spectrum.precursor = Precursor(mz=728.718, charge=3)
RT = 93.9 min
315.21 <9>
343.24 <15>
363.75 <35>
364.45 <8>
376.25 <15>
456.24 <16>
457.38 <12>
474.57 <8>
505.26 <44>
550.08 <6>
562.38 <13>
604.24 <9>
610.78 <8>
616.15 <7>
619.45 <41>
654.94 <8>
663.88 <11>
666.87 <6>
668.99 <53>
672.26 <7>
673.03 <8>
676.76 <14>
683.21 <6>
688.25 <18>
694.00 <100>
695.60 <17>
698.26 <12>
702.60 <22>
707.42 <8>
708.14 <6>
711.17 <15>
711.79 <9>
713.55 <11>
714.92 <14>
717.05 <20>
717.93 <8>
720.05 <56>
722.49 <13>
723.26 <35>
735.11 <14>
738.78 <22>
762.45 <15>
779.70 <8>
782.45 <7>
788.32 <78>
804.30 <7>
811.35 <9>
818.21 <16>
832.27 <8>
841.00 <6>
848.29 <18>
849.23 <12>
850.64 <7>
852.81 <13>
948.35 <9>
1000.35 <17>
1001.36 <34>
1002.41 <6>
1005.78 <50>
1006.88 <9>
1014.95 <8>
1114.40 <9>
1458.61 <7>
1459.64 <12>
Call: [TMT6plex]-RQPDSYFNVLNAFLDR (99%)
PTMs: a TMT 6/10/11-plex tag on the N-terminus
Elemental formula: C96[13C]4H151N26[15N]O28
Monoisotopic mass: 2183.1326 Da
Explained intensity: 25%
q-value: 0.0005
Protein: Cysteine protease ATG4B (Atg4b, Q8BGE6)
Protein positions: 103-118
Neutral mass: 2183.132 Da
Ions assigned:
315.21 <9> [?]
343.24 <15> [?]
363.75 <35> [b4 2+]
364.45 <8> [?]
376.25 <15> [?]
456.24 <16> [?]
457.38 <12> [?]
474.57 <8> [y8 2+]
505.26 <44> [?]
550.08 <6> [y4]
562.38 <13> [b7 2+]
604.24 <9> [y5-NH3]
610.78 <8> [?]
616.15 <7> [?]
619.45 <41> [b8 2+]
654.94 <8> [?]
663.88 <11> [?]
666.87 <6> [?]
668.99 <53> [b9 2+]
672.26 <7> [?]
673.03 <8> [?]
676.76 <14> [?]
683.21 <6> [?]
688.25 <18> [?]
694.00 <100> [?]
695.60 <17> [?]
698.26 <12> [?]
702.60 <22> [?]
707.42 <8> [?]
708.14 <6> [?]
711.17 <15> [?]
711.79 <9> [?]
713.55 <11> [?]
714.92 <14> [?]
717.05 <20> [?]
717.93 <8> [?]
720.05 <56> [?]
722.49 <13> [?]
723.26 <35> [?]
735.11 <14> [?]
738.78 <22> [?]
762.45 <15> [?]
779.70 <8> [?]
782.45 <7> [b11 2+]
788.32 <78> [?]
804.30 <7> [?]
811.35 <9> [?]
818.21 <16> [b12 2+]
832.27 <8> [?]
841.00 <6> [?]
848.29 <18> [y7]
849.23 <12> [y7 isotope]
850.64 <7> [?]
852.81 <13> [?]
948.35 <9> [b14 2+]
1000.35 <17> [?]
1001.36 <34> [?]
1002.41 <6> [?]
1005.78 <50> [b15 2+]
1006.88 <9> [?]
1014.95 <8> [?]
1114.40 <9> [?]
1458.61 <7> [y12]
1459.64 <12> [?]

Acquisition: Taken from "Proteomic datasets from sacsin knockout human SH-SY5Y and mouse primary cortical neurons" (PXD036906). Source organism: Mus musculus. The digest was prepared with trypsin. The spectra were recorded with CID fragmentation. Fragment tolerance: 0.5 m/z.